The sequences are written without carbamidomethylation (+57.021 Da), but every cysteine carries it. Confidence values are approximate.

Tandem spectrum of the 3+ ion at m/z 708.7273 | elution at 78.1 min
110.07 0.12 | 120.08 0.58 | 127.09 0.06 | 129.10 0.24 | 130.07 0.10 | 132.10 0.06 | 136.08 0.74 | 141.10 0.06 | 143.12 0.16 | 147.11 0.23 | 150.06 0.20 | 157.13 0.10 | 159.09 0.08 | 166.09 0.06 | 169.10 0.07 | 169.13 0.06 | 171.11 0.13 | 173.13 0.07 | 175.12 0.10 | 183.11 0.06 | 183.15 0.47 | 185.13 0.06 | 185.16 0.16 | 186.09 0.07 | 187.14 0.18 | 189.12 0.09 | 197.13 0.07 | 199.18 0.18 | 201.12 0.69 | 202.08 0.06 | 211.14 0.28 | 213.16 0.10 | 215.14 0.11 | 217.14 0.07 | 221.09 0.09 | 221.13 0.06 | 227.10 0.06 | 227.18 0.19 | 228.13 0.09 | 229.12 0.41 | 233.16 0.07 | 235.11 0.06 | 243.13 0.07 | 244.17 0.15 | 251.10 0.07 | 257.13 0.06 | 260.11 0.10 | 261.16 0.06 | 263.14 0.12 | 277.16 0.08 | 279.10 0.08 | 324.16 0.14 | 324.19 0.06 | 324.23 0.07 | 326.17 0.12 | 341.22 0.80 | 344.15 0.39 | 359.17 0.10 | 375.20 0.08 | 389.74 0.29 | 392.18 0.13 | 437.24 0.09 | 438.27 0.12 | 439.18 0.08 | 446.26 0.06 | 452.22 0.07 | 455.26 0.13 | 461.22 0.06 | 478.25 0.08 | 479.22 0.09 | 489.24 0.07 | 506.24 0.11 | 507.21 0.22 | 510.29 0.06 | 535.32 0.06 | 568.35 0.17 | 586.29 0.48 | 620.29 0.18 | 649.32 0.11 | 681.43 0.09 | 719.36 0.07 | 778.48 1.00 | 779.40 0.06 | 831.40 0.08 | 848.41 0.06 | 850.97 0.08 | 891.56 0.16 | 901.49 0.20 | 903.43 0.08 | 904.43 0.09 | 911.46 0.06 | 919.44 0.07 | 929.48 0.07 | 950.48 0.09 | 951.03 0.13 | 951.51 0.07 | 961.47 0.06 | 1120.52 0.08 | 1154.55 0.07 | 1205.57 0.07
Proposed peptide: DLDYIVEANSLLPILNPPK
Certainty: very high
Calculated mass: 2123.1514 Da
Bonds covered: 16 of 18
Matched peaks: 129.10 y1-H2O; 136.08 Y immonium; 147.11 y1; 171.11 y3^2+; 183.15 internal LP-CO; 185.16 internal IV-CO; 186.09 internal AN; 199.18 internal LL-CO; 201.12 a2; 202.08 internal NS; 211.14 internal LP; 213.16 internal IV; 227.18 internal LL; 228.13 y4^2+; 229.12 b2; 244.17 y2; 251.10 internal DY-CO; 277.16 internal YI; 279.10 internal DY; 324.19 y3-NH3; 324.23 internal LLP; 341.22 y3; 344.15 b3; 389.74 y7^2+; 392.18 internal LDY; 438.27 internal PILN; 455.26 y4; 479.22 a4; 507.21 b4; 535.32 internal PILNP; 568.35 y5; 620.29 b5; 681.43 y6; 719.36 b6; 778.48 y7; 848.41 b7; 891.56 y8; 919.44 b8; 1120.52 b10

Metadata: Proteolysis: trypsin. Precursors were fragmented using HCD; instrument: Orbitrap Exploris 480.